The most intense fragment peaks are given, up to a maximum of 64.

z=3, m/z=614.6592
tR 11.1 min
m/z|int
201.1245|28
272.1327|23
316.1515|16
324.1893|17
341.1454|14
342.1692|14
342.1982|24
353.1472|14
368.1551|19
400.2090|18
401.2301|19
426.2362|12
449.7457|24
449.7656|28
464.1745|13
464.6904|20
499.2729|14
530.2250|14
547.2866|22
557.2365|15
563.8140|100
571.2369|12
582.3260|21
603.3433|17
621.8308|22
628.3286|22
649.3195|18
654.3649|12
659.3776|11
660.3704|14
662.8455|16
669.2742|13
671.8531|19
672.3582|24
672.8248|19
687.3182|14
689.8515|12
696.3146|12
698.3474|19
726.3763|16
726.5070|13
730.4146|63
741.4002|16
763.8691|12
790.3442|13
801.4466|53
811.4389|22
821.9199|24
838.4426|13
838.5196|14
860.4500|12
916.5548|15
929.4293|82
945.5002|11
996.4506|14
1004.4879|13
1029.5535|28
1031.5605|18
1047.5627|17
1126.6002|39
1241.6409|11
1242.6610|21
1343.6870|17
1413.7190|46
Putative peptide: SLDLATDPDLAAEKINR
Confidence: very strong
Also possible: none
Modifications: none | Formula: C78H132N22O29 | Monoisotopic mass: 1840.9531 Da | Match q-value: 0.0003 | Measured neutral mass: 1840.956 Da
Interpreted peaks:
659.3776 → y5
730.4146 → y6
801.4466 → y7
401.2301 → y7^2
1029.5535 → y9
1126.6002 → y10
563.8140 → y10^2
1241.6409 → y11
671.8531 → y12^2
1413.7190 → y13
201.1245 → b2
316.1515 → b3
272.1327 → y2-NH3
662.8455 → y12-H2O^2
698.3474 → b7-H2O
342.1982 → internal LDL
672.3582 → y12^2 isotope

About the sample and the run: Digestion of the proteins employed trypsin.